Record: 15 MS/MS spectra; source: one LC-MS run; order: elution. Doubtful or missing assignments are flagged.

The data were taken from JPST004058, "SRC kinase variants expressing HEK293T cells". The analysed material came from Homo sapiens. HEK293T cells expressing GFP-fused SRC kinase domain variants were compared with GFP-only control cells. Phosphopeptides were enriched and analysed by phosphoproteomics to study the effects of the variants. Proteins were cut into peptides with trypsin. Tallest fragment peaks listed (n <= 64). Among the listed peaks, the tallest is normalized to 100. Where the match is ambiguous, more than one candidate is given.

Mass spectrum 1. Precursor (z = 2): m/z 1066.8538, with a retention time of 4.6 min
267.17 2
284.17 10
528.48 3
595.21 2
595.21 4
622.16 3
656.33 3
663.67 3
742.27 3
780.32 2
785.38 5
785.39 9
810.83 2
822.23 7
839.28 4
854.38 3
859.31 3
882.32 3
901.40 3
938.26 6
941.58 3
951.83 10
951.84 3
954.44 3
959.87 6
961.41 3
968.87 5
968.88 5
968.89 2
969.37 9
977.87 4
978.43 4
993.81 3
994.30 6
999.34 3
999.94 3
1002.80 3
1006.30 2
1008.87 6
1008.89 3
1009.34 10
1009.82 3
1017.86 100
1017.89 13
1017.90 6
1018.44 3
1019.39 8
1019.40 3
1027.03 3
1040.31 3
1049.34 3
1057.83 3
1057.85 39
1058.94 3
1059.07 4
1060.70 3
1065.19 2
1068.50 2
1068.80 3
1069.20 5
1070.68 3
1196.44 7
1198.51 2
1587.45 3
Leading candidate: DDSHS[+79.9663]AEDS[+79.9663]EDEKEDHK
Confidence in the match: highly likely
Close rivals: DDS[+79.9663]HSAEDS[+79.9663]EDEKEDHK, less likely
The peaks do not settle the modification site.
Assignments (top candidate):
284.17 → y2
595.21 → b6-H3PO4
622.16 → b5
656.33 → y5
785.38 → y6
822.23 → b7
839.28 → b8-H3PO4
859.31 → y14-H3PO4++
951.83 → y15++
993.81 → b16++
1009.34 → y16++
1017.86 → precursor-H3PO4++
1057.85 → precursor-H2O++
1196.44 → y9
1587.45 → b13-H2O

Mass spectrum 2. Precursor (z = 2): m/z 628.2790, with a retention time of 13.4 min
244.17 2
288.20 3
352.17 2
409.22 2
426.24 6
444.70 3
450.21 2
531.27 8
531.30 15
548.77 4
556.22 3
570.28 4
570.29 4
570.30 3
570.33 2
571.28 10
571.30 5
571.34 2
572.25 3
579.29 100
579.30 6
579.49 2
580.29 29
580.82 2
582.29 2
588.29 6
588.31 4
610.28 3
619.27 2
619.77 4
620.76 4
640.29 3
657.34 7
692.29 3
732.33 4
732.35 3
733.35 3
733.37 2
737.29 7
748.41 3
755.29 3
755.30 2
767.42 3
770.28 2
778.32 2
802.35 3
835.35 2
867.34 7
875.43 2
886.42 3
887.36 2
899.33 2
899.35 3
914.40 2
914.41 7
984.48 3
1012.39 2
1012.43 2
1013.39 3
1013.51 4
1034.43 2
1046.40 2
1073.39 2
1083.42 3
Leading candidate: RSLSGSS[+79.9663]PC[+57.0215]PK
Confidence in the match: highly likely
Close rivals: nothing close
Assignments:
244.17 → y2
426.24 → b4-H2O
570.28 → y5-H3PO4
570.30 → b6-H2O
571.28 → b6-NH3
579.29 → precursor-H3PO4++
588.31 → b6
619.27 → precursor-H2O++
619.77 → precursor-NH3++
657.34 → b7-H3PO4
737.29 → b7-H2O
755.29 → y6
755.30 → b7
835.35 → b8-NH3
899.33 → y8
914.41 → b9-H3PO4
1012.39 → b9
1012.43 → y9
1013.39 → b9 isotope

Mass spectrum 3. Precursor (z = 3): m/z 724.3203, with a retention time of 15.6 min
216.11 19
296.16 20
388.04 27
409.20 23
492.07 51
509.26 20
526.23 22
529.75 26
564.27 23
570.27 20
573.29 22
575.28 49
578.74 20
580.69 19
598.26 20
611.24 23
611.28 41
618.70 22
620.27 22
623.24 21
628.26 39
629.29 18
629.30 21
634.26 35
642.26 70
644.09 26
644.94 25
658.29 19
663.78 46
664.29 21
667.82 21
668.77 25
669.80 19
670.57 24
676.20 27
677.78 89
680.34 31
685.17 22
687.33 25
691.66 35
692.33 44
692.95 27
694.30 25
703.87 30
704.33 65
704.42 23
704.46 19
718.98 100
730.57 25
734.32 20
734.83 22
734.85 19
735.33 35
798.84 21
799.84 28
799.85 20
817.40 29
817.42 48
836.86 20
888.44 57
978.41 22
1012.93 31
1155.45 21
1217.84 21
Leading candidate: KKEENS[+79.9663]TEEQALEDQNAK
Confidence in the match: about even
Close rivals: KKEENST[+79.9663]EEQALEDQNAK, less likely
The peaks do not settle the modification site.
Assignments (top candidate):
409.20 → y7++
564.27 → y10-H2O++
575.28 → y5
629.29 → y11-NH3++
642.26 → b10++
668.77 → b11-H2O++
677.78 → b11++
691.66 → precursor-H3PO4+++
704.33 → y6
734.32 → b12++
798.84 → b13++
817.40 → y7
888.44 → y8
1012.93 → b17++
1155.45 → b9

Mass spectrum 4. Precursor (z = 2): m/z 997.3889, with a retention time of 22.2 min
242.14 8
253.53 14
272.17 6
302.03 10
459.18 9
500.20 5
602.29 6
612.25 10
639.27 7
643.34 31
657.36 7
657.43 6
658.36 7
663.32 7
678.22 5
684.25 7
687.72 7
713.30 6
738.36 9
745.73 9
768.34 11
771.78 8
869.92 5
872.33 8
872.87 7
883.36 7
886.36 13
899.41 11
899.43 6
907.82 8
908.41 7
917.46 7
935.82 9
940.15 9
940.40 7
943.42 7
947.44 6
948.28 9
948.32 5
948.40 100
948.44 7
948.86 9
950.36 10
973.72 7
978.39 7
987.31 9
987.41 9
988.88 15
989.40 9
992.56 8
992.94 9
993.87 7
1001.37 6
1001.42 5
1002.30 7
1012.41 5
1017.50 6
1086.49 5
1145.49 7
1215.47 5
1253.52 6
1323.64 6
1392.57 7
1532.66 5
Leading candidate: RS[+79.9663]SLC[+57.0215]GEEQGS[+79.9663]PEELR
Confidence in the match: less likely
Close rivals: RSS[+79.9663]LC[+57.0215]GEEQGS[+79.9663]PEELR, less likely
The peaks do not settle the modification site.
Assignments (top candidate):
643.34 → y5
684.25 → b5
948.40 → precursor-H3PO4++
978.39 → y8-NH3
988.88 → precursor-NH3++
1253.52 → y10

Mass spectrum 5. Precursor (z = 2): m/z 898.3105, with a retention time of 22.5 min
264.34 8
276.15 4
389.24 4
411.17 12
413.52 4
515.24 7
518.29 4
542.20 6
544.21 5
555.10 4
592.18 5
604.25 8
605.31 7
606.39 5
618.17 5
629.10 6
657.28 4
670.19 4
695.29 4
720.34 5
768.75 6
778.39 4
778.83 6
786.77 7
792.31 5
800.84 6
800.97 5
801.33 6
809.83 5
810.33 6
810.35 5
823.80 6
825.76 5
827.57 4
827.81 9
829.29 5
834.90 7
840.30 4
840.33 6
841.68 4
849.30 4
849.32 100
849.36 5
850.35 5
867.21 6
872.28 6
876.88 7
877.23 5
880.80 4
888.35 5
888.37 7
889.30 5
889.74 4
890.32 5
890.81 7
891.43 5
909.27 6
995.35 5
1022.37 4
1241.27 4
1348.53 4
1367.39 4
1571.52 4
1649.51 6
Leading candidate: SHWDDS[+79.9663]TS[+79.9663]DSELEK
Confidence in the match: about even
Close rivals: SHWDDST[+79.9663]S[+79.9663]DSELEK, less likely; SHWDDS[+79.9663]T[+79.9663]SDSELEK, less likely; S[+79.9663]HWDDSTS[+79.9663]DSELEK, less likely
The peaks do not settle the modification site.
Assignments (top candidate):
276.15 → y2
389.24 → y3
411.17 → b3
518.29 → y4
605.31 → y5
720.34 → y6
849.32 → precursor-H3PO4++
889.30 → precursor-H2O++
909.27 → b7
1571.52 → y12
1649.51 → b13

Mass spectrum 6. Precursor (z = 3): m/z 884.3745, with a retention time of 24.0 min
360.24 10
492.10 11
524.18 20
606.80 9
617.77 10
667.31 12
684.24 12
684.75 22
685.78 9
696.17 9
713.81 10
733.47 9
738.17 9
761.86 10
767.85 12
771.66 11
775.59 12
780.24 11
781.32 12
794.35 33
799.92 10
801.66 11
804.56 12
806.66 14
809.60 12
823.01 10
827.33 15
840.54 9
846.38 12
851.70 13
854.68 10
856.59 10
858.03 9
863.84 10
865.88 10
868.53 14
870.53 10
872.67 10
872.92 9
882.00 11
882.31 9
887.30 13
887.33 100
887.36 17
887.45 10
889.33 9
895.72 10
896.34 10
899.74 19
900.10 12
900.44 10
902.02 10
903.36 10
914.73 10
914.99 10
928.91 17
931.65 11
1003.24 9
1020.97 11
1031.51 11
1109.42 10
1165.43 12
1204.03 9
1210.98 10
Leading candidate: ATS[+79.9663]PSSSVSGDFDDGHHSVSTPGPSR
Confidence in the match: less likely
Close rivals: ATSPS[+79.9663]SSVSGDFDDGHHSVSTPGPSR, less likely; ATSPSS[+79.9663]SVSGDFDDGHHSVSTPGPSR, less likely
The peaks do not settle the modification site.
Assignments (top candidate):
524.18 → b5
667.31 → y13++
851.70 → precursor-H3PO4+++
887.45 → y9
1020.97 → y20++
1109.42 → b22-H2O++

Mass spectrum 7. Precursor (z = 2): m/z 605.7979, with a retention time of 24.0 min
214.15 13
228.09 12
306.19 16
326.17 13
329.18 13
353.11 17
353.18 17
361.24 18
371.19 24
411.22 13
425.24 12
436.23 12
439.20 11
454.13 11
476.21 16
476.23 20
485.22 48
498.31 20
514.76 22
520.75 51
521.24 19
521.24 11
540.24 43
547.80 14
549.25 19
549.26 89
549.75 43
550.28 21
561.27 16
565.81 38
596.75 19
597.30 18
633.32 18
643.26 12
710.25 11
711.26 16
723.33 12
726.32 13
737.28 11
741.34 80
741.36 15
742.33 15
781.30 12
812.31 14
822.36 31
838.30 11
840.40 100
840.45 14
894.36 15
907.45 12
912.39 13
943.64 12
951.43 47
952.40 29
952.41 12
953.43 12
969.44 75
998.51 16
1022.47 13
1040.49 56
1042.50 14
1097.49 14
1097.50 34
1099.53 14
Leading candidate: LGAEVY[+79.9663]HTLK
Confidence in the match: almost certain
Close rivals: nothing close
Assignments:
214.15 → a3
353.18 → b4-H2O
361.24 → y3
371.19 → b4
476.21 → b8++
476.23 → y7-H2O++
485.22 → y7++
520.75 → y8++
540.24 → y9-H2O++
549.26 → y9++
723.33 → y5-H2O
741.34 → y5
840.40 → y6
951.43 → y7-H2O
952.41 → y7-NH3
969.44 → y7
1022.47 → y8-H2O
1040.49 → y8
1097.50 → y9

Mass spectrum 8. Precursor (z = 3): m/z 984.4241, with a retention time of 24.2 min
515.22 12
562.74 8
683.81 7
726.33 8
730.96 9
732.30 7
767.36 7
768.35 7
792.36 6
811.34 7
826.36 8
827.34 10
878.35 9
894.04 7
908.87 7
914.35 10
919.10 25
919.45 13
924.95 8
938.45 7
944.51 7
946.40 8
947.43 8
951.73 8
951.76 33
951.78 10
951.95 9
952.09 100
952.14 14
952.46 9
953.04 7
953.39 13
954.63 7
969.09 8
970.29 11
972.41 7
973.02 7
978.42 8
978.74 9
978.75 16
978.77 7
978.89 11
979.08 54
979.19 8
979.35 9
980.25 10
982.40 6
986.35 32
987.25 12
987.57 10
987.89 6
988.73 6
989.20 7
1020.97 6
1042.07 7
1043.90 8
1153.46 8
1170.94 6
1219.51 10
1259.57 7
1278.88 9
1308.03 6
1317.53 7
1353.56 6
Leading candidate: RGEGDAPFSEPGTTSTQRPS[+79.9663]S[+79.9663]PETATK
Confidence in the match: less likely
Close rivals: RGEGDAPFSEPGTTS[+79.9663]TQRPSS[+79.9663]PETATK, less likely; RGEGDAPFSEPGTTST[+79.9663]QRPSS[+79.9663]PETATK, less likely
The peaks do not settle the modification site.
Assignments (top candidate):
515.22 → b5
726.33 → y13-H3PO4++
951.76 → precursor-H3PO4+++
952.09 → precursor-H3PO4+++ isotope
953.39 → y17++
978.42 → precursor-H2O+++
978.74 → precursor-NH3+++
978.75 → precursor-H2O+++ isotope
979.08 → precursor-H2O+++ 2nd isotope
1020.97 → b20-H3PO4++
1153.46 → b21++
1308.03 → b24-H2O++

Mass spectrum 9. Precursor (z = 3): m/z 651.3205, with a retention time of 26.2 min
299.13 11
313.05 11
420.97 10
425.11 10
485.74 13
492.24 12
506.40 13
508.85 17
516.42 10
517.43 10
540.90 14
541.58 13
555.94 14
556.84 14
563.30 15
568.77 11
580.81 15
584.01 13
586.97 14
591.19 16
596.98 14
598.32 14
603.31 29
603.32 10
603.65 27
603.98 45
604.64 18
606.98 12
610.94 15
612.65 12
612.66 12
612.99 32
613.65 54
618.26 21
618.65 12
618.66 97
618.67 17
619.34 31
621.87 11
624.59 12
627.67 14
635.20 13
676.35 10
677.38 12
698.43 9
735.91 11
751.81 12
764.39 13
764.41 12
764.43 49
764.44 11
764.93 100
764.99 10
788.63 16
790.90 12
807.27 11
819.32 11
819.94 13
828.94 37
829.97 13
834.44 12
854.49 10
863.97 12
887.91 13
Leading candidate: S[+79.9663]QEGTQEVSVRPSVIQK
Confidence in the match: highly likely
Close rivals: nothing close
Assignments:
425.11 → b3
556.84 → y10++
618.66 → precursor-H3PO4+++
735.91 → y13++
764.43 → y14++
819.94 → y15-H2O++
828.94 → y15++

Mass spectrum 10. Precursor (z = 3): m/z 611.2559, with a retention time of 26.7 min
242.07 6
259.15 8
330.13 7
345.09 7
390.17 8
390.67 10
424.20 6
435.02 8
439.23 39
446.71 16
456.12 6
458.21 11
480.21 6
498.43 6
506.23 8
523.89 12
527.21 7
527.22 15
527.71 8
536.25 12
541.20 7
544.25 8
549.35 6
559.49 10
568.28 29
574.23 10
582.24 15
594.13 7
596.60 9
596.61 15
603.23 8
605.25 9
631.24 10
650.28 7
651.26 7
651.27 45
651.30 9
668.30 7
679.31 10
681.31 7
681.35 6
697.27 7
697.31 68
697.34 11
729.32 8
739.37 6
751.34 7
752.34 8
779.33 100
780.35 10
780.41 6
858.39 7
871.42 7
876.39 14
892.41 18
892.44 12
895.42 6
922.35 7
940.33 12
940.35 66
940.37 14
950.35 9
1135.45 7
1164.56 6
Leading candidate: SREYDQLY[+79.9663]EEYTR
Confidence in the match: almost certain
Close rivals: nothing close
Assignments:
390.17 → b6++
439.23 → y3
446.71 → b7++
527.22 → y7++
536.25 → b4
568.28 → y4
582.24 → y8-H2O++
605.25 → precursor-H2O+++
651.27 → b5
679.31 → y5-H2O
697.27 → b10++
697.31 → y5
751.34 → a6
779.33 → b6
892.41 → b7
922.35 → y6-H2O
940.35 → y6
1135.45 → b8

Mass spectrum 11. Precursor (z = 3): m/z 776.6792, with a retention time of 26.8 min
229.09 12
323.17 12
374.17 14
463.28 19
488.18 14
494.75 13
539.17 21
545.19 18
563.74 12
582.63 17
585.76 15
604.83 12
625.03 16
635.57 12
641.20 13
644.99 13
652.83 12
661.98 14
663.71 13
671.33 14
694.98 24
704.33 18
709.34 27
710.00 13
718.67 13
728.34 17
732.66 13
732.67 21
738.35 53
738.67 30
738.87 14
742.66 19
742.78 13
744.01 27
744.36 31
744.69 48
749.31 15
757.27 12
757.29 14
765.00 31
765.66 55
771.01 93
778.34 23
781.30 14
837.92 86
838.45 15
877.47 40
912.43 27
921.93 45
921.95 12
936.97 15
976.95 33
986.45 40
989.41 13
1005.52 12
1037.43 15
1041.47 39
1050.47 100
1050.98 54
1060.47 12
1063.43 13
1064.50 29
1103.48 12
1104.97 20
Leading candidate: NNEES[+79.9663]PTATVAEQGEDITSKK
Confidence in the match: highly likely
Close rivals: nothing close
Assignments:
229.09 → b2
463.28 → y4
494.75 → y9-NH3++
652.83 → y12++
738.87 → y14++
744.01 → precursor-H3PO4+++
771.01 → precursor-NH3+++
837.92 → y16++
877.47 → y8
912.43 → y17-H2O++
936.97 → y18-H3PO4++
976.95 → y18-H2O++
1005.52 → y9
1041.47 → y19-H2O++
1050.47 → y19++

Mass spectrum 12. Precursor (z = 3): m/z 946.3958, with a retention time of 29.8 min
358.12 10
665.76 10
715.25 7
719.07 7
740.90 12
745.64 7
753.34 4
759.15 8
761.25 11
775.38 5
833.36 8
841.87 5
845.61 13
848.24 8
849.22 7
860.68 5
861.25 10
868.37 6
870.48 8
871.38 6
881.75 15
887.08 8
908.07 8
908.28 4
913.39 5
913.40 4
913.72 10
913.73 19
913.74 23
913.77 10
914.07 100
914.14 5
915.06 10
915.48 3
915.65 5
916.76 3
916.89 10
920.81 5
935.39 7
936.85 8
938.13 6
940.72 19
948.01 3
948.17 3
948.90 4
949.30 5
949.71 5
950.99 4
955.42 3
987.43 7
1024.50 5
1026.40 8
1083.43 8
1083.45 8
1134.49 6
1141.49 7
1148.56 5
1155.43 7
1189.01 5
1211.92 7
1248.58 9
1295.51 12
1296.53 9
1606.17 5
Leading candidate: NMVDLVNTHHLHS[+79.9663]SS[+79.9663]DDEDDRLK
Confidence in the match: about even
Close rivals: NMVDLVNTHHLHSS[+79.9663]S[+79.9663]DDEDDRLK, less likely; NMVDLVNTHHLHS[+79.9663]S[+79.9663]SDDEDDRLK, less likely; NMVDLVNT[+79.9663]HHLHSSS[+79.9663]DDEDDRLK, less likely
The peaks do not settle the modification site.
Assignments (top candidate):
775.38 → y6
833.36 → b14++
913.73 → precursor-H3PO4+++
940.72 → precursor-NH3+++
987.43 → y8-H2O
1024.50 → b9
1026.40 → y16++
1083.43 → y17++
1155.43 → y9-NH3
1296.53 → y21++

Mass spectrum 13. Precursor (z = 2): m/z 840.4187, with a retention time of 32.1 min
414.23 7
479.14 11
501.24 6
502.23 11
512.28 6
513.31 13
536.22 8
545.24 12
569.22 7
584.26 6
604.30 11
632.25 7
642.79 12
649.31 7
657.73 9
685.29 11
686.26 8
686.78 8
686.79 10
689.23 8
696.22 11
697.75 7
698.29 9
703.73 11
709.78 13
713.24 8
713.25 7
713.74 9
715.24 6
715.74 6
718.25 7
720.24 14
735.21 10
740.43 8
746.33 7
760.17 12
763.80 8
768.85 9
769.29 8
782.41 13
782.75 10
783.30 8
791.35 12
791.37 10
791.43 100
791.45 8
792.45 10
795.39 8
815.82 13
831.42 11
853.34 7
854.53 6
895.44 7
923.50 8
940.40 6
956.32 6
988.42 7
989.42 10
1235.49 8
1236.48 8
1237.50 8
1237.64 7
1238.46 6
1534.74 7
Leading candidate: LREVIEIEDAS[+79.9663]PTK
Confidence in the match: more likely than not
Close rivals: LREVIEIEDASPT[+79.9663]K, less likely
The peaks do not settle the modification site.
Assignments (top candidate):
414.23 → y4-H3PO4
698.29 → y6
740.43 → b6
791.43 → precursor-H3PO4++
831.42 → precursor-H2O++
940.40 → y8
1237.64 → b11-H3PO4

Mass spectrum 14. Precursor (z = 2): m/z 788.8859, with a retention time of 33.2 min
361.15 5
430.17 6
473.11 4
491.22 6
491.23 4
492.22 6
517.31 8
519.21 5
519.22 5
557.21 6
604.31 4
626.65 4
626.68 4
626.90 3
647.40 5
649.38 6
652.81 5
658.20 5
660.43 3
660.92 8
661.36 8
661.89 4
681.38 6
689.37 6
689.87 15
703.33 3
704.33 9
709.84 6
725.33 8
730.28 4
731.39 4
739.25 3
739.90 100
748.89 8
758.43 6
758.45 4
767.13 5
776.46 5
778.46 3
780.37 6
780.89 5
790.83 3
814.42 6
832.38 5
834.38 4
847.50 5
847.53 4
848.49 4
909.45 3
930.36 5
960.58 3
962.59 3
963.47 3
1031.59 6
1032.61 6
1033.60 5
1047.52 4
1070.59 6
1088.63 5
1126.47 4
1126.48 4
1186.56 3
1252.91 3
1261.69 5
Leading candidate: TNGIT[+79.9663]YASVALATSK
Confidence in the match: about even
Close rivals: nothing close
Assignments:
689.37 → y14-H3PO4++
703.33 → b7-H3PO4
730.28 → b6
739.90 → precursor-H3PO4++
758.43 → y8-H2O
776.46 → y8
780.37 → precursor-NH3++
847.50 → y9

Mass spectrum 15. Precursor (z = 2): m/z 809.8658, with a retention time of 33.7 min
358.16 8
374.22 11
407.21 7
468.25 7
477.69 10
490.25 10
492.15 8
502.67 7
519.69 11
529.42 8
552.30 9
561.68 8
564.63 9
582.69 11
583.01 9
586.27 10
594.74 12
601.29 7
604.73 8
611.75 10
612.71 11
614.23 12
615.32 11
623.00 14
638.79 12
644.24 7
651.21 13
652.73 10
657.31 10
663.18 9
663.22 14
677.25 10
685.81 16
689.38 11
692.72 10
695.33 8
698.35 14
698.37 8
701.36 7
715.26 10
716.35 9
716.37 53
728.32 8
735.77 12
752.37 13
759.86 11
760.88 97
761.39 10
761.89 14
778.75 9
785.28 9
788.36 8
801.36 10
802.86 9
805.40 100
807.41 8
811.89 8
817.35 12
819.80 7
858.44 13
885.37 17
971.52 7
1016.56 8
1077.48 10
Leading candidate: TFS[+79.9663]LDAVPPDHSPR
Confidence in the match: more likely than not
Close rivals: T[+79.9663]FSLDAVPPDHSPR, less likely
The peaks do not settle the modification site.
Assignments (top candidate):
644.24 → b5
685.81 → y12++
715.26 → b6
716.37 → b7-H3PO4
760.88 → precursor-H3PO4++
788.36 → y7-NH3
801.36 → precursor-NH3++
805.40 → y7